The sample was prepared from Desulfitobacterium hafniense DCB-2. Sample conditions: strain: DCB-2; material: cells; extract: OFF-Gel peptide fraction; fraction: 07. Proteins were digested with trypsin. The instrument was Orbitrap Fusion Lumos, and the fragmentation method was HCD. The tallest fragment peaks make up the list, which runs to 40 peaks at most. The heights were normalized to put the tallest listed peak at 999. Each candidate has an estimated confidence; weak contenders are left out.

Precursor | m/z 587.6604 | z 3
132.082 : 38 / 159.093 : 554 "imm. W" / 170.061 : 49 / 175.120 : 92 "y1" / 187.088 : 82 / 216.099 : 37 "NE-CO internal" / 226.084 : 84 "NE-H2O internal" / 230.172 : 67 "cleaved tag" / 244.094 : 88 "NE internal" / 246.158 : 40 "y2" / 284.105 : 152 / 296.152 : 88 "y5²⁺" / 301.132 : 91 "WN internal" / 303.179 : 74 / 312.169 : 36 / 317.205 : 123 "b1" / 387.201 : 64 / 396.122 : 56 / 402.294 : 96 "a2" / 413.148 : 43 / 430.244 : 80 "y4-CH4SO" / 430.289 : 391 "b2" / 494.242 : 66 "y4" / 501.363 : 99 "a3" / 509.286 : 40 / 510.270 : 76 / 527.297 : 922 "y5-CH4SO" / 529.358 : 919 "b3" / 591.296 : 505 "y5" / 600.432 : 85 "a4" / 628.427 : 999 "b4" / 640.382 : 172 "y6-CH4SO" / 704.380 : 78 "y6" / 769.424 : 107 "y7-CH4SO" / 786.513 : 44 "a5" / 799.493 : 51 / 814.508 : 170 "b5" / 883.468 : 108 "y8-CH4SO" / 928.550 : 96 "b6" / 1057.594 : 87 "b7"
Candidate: (tmt)-SIVVWNELPTM(ox)AR
Estimated confidence: very strong, 98%
Lower-ranked matches: n/a
Chemical formula: C76[13C]4H130N19[15N]O22S
Monoisotopic mass: 1759.9494 Da
Error: +5.7 ppm
Backbone bonds with an ion: 11 of 12
Taxon: Desulfitobacterium hafniense
Measured neutral mass: 1759.959 Da